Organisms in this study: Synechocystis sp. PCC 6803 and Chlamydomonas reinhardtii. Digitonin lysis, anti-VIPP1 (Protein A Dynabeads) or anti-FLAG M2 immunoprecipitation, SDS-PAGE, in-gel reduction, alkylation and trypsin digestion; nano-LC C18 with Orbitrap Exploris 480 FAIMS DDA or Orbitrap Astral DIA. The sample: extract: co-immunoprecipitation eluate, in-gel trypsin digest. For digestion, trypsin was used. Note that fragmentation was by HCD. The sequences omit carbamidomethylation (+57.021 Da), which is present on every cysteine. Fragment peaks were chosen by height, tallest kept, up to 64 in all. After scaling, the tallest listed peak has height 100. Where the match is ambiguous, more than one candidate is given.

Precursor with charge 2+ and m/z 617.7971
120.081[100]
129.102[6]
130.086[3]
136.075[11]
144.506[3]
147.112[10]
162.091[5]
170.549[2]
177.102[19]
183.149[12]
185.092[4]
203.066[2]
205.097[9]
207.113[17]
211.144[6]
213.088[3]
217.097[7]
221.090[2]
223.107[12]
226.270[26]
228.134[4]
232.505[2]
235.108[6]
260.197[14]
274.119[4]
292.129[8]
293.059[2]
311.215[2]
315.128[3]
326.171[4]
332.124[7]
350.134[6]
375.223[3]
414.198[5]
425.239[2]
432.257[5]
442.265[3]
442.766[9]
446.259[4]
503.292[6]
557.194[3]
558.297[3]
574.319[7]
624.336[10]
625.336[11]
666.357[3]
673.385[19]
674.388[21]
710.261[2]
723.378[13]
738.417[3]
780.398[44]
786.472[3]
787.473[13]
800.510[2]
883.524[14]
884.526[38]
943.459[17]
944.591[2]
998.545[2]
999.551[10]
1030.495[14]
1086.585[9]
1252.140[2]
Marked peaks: 432.26 (y4), 503.29 (y5), 666.36 (y6), 723.38 (y7), 780.40 (y8), 943.46 (y9), 1030.50 (y10), 205.10 (b2), 292.13 (b3), 274.12 (b3-H2O), 177.10 (a2), 207.11 (int. FS-CO), 217.10 (int. FS-H2O), 221.09 (int. YG), 235.11 (int. FS), 120.08 (Imm-F), 136.08 (Imm-Y)
Peptide matches:
1) GFSYGGYAGLSR, probability 0.99
PTMs: none
Organism: Chlamydomonas reinhardtii
Order taken from the database: G1-F2, G9-R12